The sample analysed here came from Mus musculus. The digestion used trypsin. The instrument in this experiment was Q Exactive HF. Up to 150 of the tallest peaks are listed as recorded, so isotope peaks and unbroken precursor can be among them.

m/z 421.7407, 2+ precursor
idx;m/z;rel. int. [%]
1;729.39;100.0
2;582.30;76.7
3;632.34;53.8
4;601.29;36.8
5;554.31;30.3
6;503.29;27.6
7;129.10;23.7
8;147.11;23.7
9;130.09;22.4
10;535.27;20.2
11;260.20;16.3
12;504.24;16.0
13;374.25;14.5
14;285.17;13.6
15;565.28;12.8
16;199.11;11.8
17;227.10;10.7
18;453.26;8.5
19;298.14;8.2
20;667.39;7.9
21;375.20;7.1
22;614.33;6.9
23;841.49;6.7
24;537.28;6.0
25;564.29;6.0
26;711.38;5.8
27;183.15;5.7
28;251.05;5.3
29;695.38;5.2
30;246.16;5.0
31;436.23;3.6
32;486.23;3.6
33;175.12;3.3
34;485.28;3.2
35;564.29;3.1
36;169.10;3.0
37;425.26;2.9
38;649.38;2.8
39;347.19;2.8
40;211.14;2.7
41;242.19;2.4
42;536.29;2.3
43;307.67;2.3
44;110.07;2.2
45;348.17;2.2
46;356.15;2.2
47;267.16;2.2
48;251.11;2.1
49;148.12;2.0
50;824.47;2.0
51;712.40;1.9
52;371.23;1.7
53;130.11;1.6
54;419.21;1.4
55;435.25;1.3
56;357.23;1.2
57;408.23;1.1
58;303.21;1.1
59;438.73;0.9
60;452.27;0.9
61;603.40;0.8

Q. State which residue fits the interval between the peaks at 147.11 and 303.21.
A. The match is arginine (R): gap 156.10, residue mass 156.10.

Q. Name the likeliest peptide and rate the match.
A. LPEEARK
Certainty: 99%

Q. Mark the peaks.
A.
729.39: y6
632.34: y5
503.29: y4
129.10: y1-H2O
147.11: y1
130.09: y1-NH3
374.25: y3
199.11: int(PE-CO)
227.10: int(PE)
614.33: y5-H2O
711.38: y6-H2O
183.15: a2
486.23: int(EEAR)
485.28: y4-H2O
211.14: b2
307.67: y5-H2O(2+)
356.15: int(PEE)
148.12: y1 13C
130.11: y1-H2O 13C
357.23: y3-NH3
303.21: y2

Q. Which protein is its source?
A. Glucose-6-phosphate isomerase (Gpi, P06745), residues 441 to 447 (other genes whose proteins hold it: 1).

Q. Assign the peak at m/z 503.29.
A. The signal at m/z 503.29 corresponds to y4, namely the last 4 residues (EARK), charge 1+.